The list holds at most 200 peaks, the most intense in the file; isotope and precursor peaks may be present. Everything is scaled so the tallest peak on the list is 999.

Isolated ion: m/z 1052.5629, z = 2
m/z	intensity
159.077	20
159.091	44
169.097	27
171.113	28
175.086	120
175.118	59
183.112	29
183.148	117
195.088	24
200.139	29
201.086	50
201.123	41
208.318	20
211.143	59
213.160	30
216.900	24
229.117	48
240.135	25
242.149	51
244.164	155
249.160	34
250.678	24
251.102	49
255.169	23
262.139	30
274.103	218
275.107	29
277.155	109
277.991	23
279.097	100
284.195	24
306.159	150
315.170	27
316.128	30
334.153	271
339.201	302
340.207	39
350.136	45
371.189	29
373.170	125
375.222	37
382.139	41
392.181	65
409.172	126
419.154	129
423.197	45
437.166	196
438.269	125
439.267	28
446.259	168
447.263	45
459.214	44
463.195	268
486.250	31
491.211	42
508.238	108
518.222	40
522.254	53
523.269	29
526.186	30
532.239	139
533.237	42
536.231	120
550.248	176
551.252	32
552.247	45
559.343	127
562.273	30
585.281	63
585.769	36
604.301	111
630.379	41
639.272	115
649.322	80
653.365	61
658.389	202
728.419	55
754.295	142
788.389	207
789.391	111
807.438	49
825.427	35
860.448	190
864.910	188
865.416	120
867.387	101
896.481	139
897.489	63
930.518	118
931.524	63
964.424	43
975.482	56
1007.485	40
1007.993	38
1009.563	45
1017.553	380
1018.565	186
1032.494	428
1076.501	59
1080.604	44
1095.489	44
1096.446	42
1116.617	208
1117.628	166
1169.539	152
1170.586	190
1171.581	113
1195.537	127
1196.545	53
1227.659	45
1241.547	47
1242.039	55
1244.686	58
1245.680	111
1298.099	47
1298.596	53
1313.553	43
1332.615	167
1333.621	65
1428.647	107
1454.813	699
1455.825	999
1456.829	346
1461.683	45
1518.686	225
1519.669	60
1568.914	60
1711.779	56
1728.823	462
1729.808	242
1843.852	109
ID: VSADYLPLQVSGATAAIALDK at M+1
Posterior probability: 0.85
Elemental formula: C94H155N23O31; Calculated mass: 2102.1259 Da; Intensity explained: 30%; Cleavages seen: 12 of 20; Order not fixed by the main ion series: V1-D4, P7-L8, G12-A15, D20-K21
Peaks accounted for:
1455.825  y15 M+1
1454.813  y15
1017.553  y11
1456.829  y15 M+2
1116.617  y12
446.259  y4
1117.628  y12 M+1
559.343  y5
373.170  b4
536.231  b5
930.518  y10
1245.680  y13 M+1
508.238  a5
649.322  b6
931.524  y10 M+1
1244.686  y13
447.263  y4 M+1
1227.659  y13-NH3
630.379  y6
518.222  b5-H2O
375.222  y3
262.139  y2
169.097  b2-H2O
240.135  b3-H2O

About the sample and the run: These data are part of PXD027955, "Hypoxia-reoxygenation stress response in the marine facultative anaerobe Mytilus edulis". The origin of the sample is Mytilus edulis. Sample conditions: material: digestive gland mitochondria; extract: phosphoprotein enrichment; treatment: hypoxia-reoxygenation (10 min anoxia, 15 min reoxygenation). The enzyme used for digestion was trypsin. Note that the instrument was Q Exactive.